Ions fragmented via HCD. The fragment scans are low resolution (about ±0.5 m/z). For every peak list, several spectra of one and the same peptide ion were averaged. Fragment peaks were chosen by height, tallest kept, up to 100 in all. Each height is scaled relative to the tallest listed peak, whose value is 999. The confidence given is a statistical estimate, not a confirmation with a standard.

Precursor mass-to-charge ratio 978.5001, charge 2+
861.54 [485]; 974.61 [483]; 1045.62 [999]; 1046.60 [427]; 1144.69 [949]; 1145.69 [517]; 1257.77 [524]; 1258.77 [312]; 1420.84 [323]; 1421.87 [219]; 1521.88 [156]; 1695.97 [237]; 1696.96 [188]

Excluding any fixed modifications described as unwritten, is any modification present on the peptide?
Yes. The peptide carries the following: oxidation on M2 and carbamidomethylation on C11.

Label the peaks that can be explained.
ion	m/z
y7	861.54
y8	974.61
y9	1045.62
y10	1144.69
y11	1257.77
y12	1420.84
y13	1521.88
y15	1695.97
y9+i	1046.60
y10+i	1145.69
y11+i	1258.77
y12+i	1421.87
y15+i	1696.96

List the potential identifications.
LM[Oxidation]SSTYIVALC[Carbamidomethyl]QAVDLR (confident, 99%)